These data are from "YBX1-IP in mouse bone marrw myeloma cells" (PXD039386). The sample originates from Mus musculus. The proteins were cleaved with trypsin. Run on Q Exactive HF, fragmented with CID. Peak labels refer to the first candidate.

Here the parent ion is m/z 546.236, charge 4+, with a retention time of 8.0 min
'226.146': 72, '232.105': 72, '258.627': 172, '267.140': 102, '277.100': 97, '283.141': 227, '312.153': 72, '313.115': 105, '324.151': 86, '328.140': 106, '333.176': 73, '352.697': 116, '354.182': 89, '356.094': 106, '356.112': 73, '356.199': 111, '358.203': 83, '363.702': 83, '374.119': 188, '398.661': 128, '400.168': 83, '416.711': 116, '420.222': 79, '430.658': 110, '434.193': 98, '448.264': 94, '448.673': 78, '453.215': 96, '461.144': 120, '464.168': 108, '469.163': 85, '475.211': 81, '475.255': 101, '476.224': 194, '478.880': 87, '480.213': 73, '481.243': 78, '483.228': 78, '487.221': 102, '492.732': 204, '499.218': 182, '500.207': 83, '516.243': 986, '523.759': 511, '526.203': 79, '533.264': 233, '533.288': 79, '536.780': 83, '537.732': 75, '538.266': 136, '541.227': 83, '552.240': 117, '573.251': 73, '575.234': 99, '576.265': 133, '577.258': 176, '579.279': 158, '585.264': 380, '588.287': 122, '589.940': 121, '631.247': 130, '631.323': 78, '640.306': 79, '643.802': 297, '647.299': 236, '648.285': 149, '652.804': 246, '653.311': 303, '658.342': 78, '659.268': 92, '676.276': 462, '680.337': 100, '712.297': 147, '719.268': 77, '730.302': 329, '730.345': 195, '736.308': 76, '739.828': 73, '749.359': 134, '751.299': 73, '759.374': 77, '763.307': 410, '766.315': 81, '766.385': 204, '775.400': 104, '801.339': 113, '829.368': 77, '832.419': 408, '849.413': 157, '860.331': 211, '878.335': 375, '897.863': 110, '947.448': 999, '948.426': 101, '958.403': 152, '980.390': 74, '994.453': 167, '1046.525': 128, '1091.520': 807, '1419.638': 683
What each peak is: 258.627 b5++ | 324.151 y7++ | 333.176 y3 | 356.112 int(DEE-H2O) | 374.119 int(DEE) | 416.711 y9++ | 430.658 b8-H2O++ | 499.218 b5-NH3 | 516.243 b5 | 523.759 y11++ | 576.265 y6 | 579.279 y12-H2O++ | 588.287 y12++ | 643.802 y13-H2O++ | 647.299 y7 | 648.285 a6 | 652.804 y13++ | 653.311 y13++ iso1 | 676.276 b6 | 763.307 b7 | 775.400 y8 | 832.419 y9 | 860.331 b8-H2O | 878.335 b8 | 947.448 y10 | 1046.525 y11 | 1419.638 y14
Top hit: [+57.0215]-KGTGDC[+57.0215]SDEEVDGKADGADAK
ID confidence: 0.30
Runners-up: K[+57.0215]GTGDC[+57.0215]SDEEVDGKADGADAK (confidence 0.25); KGTGD[+57.0215]C[+57.0215]SDEEVDGKADGADAK (confidence 0.10); something unlisted (confidence 0.35)
The doubt is over which residue is modified.